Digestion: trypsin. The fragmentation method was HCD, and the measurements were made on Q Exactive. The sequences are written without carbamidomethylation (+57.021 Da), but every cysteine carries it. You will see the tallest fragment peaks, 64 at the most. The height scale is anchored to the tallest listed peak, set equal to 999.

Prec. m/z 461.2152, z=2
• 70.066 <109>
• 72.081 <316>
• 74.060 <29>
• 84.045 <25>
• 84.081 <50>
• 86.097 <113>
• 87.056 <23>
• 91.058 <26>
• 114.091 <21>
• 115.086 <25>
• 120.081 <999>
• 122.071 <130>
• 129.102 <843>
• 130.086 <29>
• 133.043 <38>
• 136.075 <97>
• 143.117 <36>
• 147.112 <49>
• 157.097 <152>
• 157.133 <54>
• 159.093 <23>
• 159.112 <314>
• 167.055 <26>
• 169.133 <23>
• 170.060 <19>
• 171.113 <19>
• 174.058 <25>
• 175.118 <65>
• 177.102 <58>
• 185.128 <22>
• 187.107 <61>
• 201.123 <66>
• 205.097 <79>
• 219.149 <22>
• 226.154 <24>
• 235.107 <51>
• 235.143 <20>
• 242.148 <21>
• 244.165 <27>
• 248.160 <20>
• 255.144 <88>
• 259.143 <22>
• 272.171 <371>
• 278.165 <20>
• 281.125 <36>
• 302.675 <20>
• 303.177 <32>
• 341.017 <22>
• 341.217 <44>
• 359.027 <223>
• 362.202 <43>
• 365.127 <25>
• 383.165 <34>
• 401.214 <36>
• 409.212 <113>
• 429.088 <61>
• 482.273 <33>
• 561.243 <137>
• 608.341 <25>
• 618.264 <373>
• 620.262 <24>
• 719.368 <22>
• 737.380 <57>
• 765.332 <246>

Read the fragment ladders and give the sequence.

Since the precursor at m/z 461.2152 has charge 2+, its neutral mass is 920.416 Da.

The y ions, taken from the C-terminus, build up from water plus a proton (19.018):
y1 175.118: +156.100 = R
y2 272.171: +97.053 = P
y3 401.214: +129.043 = E
y4 561.243: +160.029 = C(+57.02)
y5 618.264: +57.021 = G
y6 765.332: +147.068 = F
MH+ exceeds the last y ion by 156.09, corresponding to a mass that would fit R, or G + V

Reading, N- to C-terminus: <gap 156.09>FGCEPR (unresolved stretches are given as masses).

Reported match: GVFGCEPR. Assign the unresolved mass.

156.09 Da is GV, whose residues add up to 156.090.
Whole peptide: calculated 920.417 Da, measured 920.416.

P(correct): 0.99
Fragment assignments: 70.066 = Imm-P; 72.081 = Imm-V; 84.045 = Imm-E-H2O; 120.081 = Imm-F; 129.102 = a2; 133.043 = Imm-C(cam); 157.097 = b2; 175.118 = y1; 177.102 = internal FG-CO; 205.097 = internal FG; 255.144 = y2-NH3; 272.171 = y2; 281.125 = y4 2+; 365.127 = internal FGC; 383.165 = y6 2+; 401.214 = y3; 561.243 = y4; 618.264 = y5; 765.332 = y6